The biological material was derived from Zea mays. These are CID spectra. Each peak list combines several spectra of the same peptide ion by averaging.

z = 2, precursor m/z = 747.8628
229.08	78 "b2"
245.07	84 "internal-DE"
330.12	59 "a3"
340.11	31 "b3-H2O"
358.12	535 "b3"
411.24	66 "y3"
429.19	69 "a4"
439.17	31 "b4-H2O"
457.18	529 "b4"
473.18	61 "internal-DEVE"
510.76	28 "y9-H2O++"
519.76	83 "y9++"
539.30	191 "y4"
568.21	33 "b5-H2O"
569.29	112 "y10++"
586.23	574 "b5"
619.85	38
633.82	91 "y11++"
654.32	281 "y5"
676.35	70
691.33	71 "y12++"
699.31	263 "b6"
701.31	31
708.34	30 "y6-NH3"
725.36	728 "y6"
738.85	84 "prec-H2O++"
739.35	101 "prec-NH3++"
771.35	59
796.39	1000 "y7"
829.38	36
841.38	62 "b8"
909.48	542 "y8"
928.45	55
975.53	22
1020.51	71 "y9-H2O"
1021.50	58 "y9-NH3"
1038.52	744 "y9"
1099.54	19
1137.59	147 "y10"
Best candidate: [Acetyl]-ADEVELAADQHVR
Confidence: confident
Alternatives: none close
Formula: C62H99N19O24
Monoisotopic mass: 1493.7110 Da
Share of listed intensity explained: 95%
Stretches of unproven order: H11-R13